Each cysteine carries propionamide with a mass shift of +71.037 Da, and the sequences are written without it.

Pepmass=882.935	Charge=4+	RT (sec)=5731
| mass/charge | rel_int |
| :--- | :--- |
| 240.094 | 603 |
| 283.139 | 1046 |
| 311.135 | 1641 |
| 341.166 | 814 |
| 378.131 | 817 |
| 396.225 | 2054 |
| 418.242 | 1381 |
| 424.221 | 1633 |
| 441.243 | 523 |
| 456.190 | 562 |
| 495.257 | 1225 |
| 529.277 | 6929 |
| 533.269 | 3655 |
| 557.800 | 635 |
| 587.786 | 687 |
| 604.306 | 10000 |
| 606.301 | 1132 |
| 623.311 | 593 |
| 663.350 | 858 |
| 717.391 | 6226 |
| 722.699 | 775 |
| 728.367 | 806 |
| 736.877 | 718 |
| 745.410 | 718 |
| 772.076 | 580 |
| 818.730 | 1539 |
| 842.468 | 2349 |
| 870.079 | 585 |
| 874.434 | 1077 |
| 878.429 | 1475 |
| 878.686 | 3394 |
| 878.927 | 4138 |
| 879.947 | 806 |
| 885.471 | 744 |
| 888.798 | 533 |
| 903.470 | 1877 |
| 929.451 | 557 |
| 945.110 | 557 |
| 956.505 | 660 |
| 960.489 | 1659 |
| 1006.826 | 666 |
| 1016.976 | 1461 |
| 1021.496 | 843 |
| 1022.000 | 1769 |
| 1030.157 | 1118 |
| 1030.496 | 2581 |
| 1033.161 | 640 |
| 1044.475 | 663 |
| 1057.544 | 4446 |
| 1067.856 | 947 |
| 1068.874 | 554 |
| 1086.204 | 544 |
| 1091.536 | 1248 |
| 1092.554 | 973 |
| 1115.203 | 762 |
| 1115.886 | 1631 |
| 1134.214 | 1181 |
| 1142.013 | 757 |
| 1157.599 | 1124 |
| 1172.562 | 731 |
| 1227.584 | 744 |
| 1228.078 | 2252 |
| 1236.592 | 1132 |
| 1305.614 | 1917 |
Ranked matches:
1) QGAALASVGQLHLAWHEGLDQCDPGWLADGSVR, 0.99
Mods: only the fixed ones; Calculated mass: 3527.7004 Da; Bonds covered: 15 of 32; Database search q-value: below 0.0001; Protein: Neurocan core protein (NCAN, O14594); Protein's organism: Homo sapiens; Measured neutral mass: 3527.711 Da; Order taken from the database: A6-L13, A14-Q21, G30-R33
Peak annotations:
311.135	b_4-NH3+
418.242	y_4+
424.221	b_5-NH3+
441.243	b_5+
456.190	internal-DPGW
495.257	b_6-NH3+
529.277	y_10++
533.269	y_5+
604.306	y_6+
717.391	y_7+
728.367	b_21+++
878.429	p-H2O++++
878.686	p-NH3++++
903.470	y_8+
960.489	y_9+
1030.157	y_28+++
1030.496	y_28+++ isotope
1057.544	y_10+
1067.856	y_29+++
1091.536	y_30+++
1115.203	y_31+++
1134.214	y_32+++
1142.013	y_20++
1172.562	y_11+
1227.584	b_23-H2O++
1228.078	b_23-NH3++
1236.592	b_23++

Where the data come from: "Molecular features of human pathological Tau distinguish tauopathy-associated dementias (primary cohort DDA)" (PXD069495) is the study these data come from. Source organism: Homo sapiens. Sample conditions: material: cerebral cortex; clinical group: Alzheimer disease; extract: sarkosyl-insoluble fraction. Digest: trypsin. Data acquired on timsTOF Pro.